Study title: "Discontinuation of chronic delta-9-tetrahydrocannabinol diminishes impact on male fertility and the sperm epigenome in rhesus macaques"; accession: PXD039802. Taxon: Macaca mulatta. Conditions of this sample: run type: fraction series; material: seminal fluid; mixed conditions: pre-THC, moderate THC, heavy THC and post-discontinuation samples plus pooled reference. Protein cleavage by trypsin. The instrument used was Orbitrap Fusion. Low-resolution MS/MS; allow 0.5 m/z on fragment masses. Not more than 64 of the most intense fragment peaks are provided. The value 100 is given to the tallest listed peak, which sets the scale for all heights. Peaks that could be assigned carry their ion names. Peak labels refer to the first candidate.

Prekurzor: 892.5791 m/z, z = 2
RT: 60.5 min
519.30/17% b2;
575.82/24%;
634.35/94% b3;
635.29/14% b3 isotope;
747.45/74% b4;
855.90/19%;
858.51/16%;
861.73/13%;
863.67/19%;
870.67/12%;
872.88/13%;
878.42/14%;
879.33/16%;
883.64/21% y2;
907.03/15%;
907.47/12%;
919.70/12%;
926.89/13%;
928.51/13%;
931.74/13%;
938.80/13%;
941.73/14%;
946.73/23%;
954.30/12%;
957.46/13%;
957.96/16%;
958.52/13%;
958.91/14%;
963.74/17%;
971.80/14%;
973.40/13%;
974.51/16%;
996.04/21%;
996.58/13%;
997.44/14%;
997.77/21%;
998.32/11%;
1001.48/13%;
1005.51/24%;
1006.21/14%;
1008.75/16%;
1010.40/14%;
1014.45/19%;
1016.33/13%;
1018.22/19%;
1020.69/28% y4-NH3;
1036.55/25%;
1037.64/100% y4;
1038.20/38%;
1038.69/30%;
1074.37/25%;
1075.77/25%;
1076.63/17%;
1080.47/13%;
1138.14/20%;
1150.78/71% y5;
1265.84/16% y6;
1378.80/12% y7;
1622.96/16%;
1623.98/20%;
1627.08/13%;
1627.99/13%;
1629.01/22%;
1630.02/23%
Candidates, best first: {"[TMTpro]-TLDIPGK[TMTpro]K[TMTpro]": "probable"}
Mods: a TMTpro tag on the N-terminus, a TMTpro tag on K7 and a TMTpro tag on K8 | Chemical formula: C63[13C]21H145N13[15N]6O21 | Monoisotopic mass: 1783.1389 Da | Mass error: +2.7 ppm | Intensity explained: 33% | From protein: VWFA domain-containing protein (LOC715292, F6Q2F7)